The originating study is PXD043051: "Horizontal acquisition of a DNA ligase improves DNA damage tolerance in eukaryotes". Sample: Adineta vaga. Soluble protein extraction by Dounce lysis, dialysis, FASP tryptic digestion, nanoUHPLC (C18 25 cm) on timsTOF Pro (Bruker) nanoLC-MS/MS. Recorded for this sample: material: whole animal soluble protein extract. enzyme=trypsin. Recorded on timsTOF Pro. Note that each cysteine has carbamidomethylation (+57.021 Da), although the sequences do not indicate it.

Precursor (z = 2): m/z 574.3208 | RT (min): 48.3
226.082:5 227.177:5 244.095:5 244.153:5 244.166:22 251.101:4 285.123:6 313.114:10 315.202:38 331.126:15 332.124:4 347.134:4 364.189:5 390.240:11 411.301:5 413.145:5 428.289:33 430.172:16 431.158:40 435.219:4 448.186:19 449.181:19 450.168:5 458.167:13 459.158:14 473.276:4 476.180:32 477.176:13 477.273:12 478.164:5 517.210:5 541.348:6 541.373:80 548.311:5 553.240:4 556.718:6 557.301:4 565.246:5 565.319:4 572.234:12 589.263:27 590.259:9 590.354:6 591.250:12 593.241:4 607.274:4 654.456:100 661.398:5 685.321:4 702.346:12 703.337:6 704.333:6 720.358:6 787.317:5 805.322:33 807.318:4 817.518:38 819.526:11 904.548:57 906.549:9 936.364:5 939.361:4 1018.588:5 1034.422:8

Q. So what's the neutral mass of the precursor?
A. Multiplying (m/z − 1.00728) by 2 gives a neutral mass of 1146.627 Da.

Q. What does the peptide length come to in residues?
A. Peptide length = 10 residues.

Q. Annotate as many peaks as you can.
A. y(2) = 244.17, y(3) = 315.20, y(4) = 428.29, y(5) = 541.37, y(6) = 654.46, y(7) = 817.52, y(8) = 904.55, y(9) = 1018.59, b(2) = 244.10, b(3) = 331.13, b(5) = 607.27, b(6) = 720.36, b(2)-H2O = 226.08, b(3)-H2O = 313.11, b(4)-H2O = 476.18, b(5)-H2O = 589.26, b(6)-H2O = 702.35, b(6)-NH3 = 703.34, p-H2O++ = 565.32, int. LI = 227.18, int. SY = 251.10, int. SYL = 364.19, int. YLI = 390.24, int. LIIA = 411.30, int. SYLI = 477.27

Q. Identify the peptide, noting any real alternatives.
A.
* ENSYLIIAPK - confident, 99%